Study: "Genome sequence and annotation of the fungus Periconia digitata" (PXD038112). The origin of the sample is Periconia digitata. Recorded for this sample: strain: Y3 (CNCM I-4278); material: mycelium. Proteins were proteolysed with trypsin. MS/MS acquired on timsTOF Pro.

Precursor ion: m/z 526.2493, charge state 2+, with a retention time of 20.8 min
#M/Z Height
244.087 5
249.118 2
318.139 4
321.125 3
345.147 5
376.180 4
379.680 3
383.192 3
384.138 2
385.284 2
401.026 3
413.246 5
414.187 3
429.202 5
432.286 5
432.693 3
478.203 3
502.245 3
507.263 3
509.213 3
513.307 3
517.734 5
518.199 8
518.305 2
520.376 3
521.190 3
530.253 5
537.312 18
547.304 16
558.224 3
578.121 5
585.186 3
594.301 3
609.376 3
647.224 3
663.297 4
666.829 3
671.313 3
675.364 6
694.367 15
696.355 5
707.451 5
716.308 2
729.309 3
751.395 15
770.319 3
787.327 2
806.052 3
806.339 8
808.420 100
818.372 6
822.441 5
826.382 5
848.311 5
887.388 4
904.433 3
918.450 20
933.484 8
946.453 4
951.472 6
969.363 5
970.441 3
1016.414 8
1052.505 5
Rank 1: DQGGFDLATK
Match confidence: high
Mods: none
Chemical formula: C45H70N12O17
Mass error: -13.4 ppm
Explained intensity: 44%
Identified fragments: {"y4": 432.286, "y5": 547.304, "y6": 694.367, "y7": 751.395, "y8": 808.420, "y9-H2O": 918.450, "b8-NH3": 787.327, "b9-H2O": 887.388, "precursor-NH3++": 517.734}